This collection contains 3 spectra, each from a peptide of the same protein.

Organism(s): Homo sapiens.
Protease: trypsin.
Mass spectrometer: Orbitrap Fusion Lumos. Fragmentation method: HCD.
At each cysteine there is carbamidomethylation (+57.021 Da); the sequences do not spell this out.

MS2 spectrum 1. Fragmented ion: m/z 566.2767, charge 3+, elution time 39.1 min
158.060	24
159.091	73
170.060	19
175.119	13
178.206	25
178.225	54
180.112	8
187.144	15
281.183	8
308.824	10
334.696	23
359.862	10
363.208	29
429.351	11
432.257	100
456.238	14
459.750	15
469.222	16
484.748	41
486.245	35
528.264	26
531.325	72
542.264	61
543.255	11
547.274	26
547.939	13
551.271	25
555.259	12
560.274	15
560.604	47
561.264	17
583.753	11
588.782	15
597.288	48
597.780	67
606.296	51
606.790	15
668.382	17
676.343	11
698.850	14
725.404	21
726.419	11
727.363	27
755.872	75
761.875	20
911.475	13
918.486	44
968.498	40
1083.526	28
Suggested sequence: WGK(+114.04)QDGGEGHVGTVR (prob. 99%)
Peak identities:
y1	175.12
y4	432.26
y5	531.33
y6	668.38
y6++	334.70
y7	725.40
y7++	363.21
y9	911.48
y9++	456.24
y10	968.50
y10++	484.75
y11	1083.53
y11++	542.26
y12++	606.30
y13++	727.36
y14++	755.87
b3	486.25
b10++	583.75
y12-NH3++	597.78
b3-NH3	469.22
b4-NH3	597.29
precursor-H2O+++	560.27
precursor-NH3+++	560.60
int. GK(+114.04)QD	543.26
W immonium	159.09

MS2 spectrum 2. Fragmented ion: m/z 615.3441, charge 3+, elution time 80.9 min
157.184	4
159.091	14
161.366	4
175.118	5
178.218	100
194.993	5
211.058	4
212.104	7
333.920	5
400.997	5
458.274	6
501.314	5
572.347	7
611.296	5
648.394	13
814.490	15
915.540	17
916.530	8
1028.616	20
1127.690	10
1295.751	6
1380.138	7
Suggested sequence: WTFNPAVLTK(+114.04)ANIVR (prob. 99%)
Peak identities:
y1	175.12
y4	501.31
y5	572.35
y6	814.49
y7	915.54
y7++	458.27
y8	1028.62
y9	1127.69
y11++	648.39
int. NP	212.10
W immonium	159.09

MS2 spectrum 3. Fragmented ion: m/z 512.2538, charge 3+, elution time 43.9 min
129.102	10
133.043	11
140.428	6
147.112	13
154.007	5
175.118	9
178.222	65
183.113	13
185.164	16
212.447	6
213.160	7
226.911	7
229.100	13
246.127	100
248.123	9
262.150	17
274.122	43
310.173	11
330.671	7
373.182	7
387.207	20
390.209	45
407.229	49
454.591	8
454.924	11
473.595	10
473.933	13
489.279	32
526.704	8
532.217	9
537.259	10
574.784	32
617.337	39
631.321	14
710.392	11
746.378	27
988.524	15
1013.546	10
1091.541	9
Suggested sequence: CLICK(+114.04)EQVQSR (prob. 99%)
Peak identities:
y1	175.12
y2	262.15
y3	390.21
y4	489.28
y5	617.34
y6	746.38
y7	988.52
y8++	574.78
y9++	631.32
b2	274.12
b3	387.21
y3-NH3	373.18
a1	133.04
a2	246.13
int. CK(+114.04)E	532.22

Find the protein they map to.
E3 ubiquitin-protein ligase MIB1 (MIB1, Q86YT6).

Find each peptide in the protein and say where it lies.
WGKQDGGEGHVGTVR (26-40), WTFNPAVLTKANIVR (304-318), CLICKEQVQSR (850-860).

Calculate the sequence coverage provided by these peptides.
They cover 41 of 1006 residues (4%).